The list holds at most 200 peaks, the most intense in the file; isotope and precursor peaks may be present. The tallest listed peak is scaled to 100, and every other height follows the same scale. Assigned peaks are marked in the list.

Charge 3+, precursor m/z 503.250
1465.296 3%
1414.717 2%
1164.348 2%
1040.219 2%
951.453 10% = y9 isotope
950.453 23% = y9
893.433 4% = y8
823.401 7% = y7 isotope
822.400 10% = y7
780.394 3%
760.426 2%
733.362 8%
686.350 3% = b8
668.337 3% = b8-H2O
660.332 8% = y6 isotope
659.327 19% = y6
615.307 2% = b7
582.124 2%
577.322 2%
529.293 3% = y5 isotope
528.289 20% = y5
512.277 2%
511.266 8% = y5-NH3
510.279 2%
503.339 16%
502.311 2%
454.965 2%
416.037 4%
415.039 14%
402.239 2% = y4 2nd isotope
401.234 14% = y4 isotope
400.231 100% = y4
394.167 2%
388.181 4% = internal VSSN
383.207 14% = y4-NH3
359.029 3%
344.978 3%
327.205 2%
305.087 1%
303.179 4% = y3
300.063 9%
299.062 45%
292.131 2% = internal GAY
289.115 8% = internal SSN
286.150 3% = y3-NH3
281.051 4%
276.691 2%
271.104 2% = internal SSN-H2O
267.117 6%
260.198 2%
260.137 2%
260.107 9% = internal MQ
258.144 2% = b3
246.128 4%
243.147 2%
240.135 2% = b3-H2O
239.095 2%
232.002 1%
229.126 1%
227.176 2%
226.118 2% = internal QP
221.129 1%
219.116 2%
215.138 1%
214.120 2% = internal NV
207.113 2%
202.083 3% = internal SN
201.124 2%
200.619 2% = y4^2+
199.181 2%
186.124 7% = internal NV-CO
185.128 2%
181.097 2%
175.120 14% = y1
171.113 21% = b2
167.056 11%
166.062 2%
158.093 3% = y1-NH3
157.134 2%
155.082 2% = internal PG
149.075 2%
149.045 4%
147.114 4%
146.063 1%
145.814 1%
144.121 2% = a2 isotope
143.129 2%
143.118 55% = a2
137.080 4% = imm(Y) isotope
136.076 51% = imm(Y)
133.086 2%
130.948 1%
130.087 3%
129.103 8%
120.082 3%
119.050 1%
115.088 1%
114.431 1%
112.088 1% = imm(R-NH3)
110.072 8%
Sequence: AVSSNVGAYMQPGAR, 0.99
Modifications: none
Formula: C63H102N20O21S
Organism: Homo sapiens
Precursor neutral mass: 1506.728 Da

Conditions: Organism(s): Homo sapiens. Recorded for this sample: strain: HEK293T; material: cells; method: Q Exactive, data-dependent MS/MS. The sample was digested using trypsin. The fragments were produced by HCD.